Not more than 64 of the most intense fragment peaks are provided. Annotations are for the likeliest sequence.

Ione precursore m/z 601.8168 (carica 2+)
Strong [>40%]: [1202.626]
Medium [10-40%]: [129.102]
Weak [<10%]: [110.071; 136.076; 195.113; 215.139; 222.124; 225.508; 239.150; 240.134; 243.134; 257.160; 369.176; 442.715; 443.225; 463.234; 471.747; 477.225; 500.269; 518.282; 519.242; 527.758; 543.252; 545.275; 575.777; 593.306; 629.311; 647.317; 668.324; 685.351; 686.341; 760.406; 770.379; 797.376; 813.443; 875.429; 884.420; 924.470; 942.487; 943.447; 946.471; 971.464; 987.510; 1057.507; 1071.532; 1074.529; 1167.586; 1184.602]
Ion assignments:
* 239.150 = b2-H2O
* 240.134 = b2-NH3
* 243.134 = y2-H2O
* 257.160 = b2
* 443.225 = b4
* 463.234 = b8-NH3++
* 471.747 = b8++
* 500.269 = y4-H2O
* 518.282 = y4
* 527.758 = b9-NH3++
* 593.306 = precursor-NH3++
* 629.311 = y5-H2O
* 647.317 = y5
* 668.324 = b6-NH3
* 685.351 = b6
* 760.406 = y6
* 813.443 = b7
* 875.429 = y7
* 924.470 = b8-H2O
* 942.487 = b8
* 946.471 = y8
* 1057.507 = y9-NH3
* 1071.532 = b9
* 1074.529 = y9
* 1202.626 = precursor
Putative peptide: KQADLEKEEL [99%]
Modified residues: none; Monoisotopic mass: 1201.6190 Da; From protein: Myosin-11 (MYH11, P35749); Protein positions: 1704-1713; Species: Homo sapiens; Precursor neutral mass: 1201.619 Da

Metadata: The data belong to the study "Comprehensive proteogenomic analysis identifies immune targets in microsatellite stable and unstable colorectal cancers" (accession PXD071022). The sample material stems from Homo sapiens. Peptides analyzed as is, no protease digest. These spectra were measured on Orbitrap Ascend.